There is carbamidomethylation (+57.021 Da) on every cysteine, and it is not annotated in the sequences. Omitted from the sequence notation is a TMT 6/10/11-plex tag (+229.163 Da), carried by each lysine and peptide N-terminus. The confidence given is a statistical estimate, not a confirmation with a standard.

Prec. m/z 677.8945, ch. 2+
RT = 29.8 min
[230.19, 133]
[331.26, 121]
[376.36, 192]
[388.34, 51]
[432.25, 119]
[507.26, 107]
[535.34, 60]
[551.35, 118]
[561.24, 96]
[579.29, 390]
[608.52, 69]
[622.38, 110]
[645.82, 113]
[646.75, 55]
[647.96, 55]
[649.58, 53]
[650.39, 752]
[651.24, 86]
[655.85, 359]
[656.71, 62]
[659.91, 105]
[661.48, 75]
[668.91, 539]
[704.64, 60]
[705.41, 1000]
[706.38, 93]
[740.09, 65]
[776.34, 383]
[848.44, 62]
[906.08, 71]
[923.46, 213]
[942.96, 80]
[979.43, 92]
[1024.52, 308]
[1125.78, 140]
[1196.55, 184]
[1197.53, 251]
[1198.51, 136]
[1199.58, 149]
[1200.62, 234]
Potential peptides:
1. TTFAPTMK: 99%
Mods: only the fixed ones
Formula: C56[13C]8H105N11[15N]2O16S
Calculated monoisotopic mass: 1353.7732 Da
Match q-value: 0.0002
From protein: ATP-binding cassette sub-family A member 6 (Abca6, Q8K441)
Protein positions: 93-100
Protein's organism: Mus musculus
Observed mass: 1353.774 Da
Peak labels: 331.26 b1 | 376.36 y1 | 432.25 b2 | 507.26 y2 | 551.35 a3 | 561.24 b3-18 | 579.29 b3 | 608.52 y3 | 622.38 a4 | 650.39 b4 | 651.24 b4 isotope | 668.91 precursor-18^2+ | 705.41 y4 | 706.38 y4 isotope | 776.34 y5 | 848.44 b6 | 923.46 y6 | 979.43 b7 | 1024.52 y7

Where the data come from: Species sampled: Mus musculus. The sample: material: liver; strain: Collaborative Cross inbred strains (mixed); mixed: 10 Collaborative Cross mice of both sexes plus pooled reference channel. Digestion: trypsin. Instrument: Orbitrap Fusion Lumos, CID. Fragment masses are of low resolution, good to about 0.5 m/z.